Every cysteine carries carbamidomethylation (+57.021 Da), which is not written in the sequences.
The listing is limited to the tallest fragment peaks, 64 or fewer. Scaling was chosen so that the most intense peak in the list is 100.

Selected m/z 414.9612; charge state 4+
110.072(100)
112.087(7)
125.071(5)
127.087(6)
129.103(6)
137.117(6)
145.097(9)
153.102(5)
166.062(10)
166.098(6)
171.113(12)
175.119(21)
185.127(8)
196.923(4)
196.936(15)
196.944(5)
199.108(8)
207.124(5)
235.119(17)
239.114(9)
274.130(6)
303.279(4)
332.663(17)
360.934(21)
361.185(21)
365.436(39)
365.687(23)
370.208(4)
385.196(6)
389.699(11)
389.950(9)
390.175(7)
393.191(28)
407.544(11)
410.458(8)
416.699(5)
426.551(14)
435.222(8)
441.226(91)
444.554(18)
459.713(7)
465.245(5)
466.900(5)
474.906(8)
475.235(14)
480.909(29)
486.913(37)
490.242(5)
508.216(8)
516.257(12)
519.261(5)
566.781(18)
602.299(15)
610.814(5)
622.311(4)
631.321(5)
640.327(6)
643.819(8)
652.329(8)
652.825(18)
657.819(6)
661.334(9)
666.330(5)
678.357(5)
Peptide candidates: {"TPHTATLRDRDSMR": 0.99}
Chemical formula: C66H113N25O23S
Intensity explained: 66%
Backbone bonds with an ion: 9 of 13
Protein's organism: Homo sapiens
Identified fragments: 110.072 imm. H, 441.226 y11^3+, 365.436 y12^4+, 486.913 y12^3+, 393.191 y3, 365.687 y12^4+ M+1, 175.119 y1, 652.825 y11-NH3^2+, 566.781 y9-NH3^2+, 235.119 int(PH), 332.663 y5^2+, 602.299 y10-NH3^2+, 516.257 y8-NH3^2+, 171.113 a2, 407.544 y10^3+, 389.699 y13^4+, 239.114 int(HT), 389.950 y13^4+ M+1, 661.334 y11^2+, 410.458 precursor-H2O^4+, 652.329 y11-H2O^2+, 199.108 b2, 508.216 y4, 112.087 imm. R-NH3, 459.713 y7-NH3^2+, 390.175 y6^2+, 207.124 int(PH-CO), 610.814 y10^2+, 490.242 b5-H2O, 519.261 y13^3+

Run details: This one is from Homo sapiens. Experimental condition: strain: HEK293; material: cells; extract: total proteome; method: SILAC labelling; fraction: 11. Protease for the digest: trypsin. Peptide fragmentation: HCD.